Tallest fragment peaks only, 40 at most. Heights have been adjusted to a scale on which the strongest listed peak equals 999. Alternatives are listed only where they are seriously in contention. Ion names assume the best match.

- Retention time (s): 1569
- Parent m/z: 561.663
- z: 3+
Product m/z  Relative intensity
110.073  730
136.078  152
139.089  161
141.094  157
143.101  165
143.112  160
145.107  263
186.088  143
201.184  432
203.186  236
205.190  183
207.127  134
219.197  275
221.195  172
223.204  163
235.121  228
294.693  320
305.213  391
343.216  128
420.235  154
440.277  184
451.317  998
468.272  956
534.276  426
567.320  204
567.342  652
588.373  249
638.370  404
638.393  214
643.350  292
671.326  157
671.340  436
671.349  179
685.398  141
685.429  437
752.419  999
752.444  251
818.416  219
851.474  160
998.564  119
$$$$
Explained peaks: y1 at 451.317 | y2 at 588.373 | y2++ at 294.693 | y3 at 685.429 | y3++ at 343.216 | b1 at 468.272 | b2 at 567.342 | b3 at 638.393 | b4 at 752.419 | b6 at 998.564 | a1 at 440.277 | int(AN) at 186.088 | Imm-H at 110.073 | Imm-Y at 136.078 | intact tag at 305.213
Likeliest peptide: (+304.21)-YVANVFPHK(+304.21), high, 99%
Modifications: an iTRAQ 8-plex tag on the N-terminus and an iTRAQ 8-plex tag on K9
Calculated mass: 1681.9765 Da
Intensity explained: 54%
Cleavages seen: 7 of 8
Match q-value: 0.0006
Source protein: inorganic diphosphatase (PPA2, A0ABI7ZF46)
Protein positions: 134-142
Residues the ladder does not order: V5-F6

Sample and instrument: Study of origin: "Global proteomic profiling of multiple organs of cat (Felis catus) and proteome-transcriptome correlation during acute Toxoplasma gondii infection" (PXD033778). Taxon: Felis catus. The proteins had been digested by trypsin. These spectra were measured on TripleTOF 5600.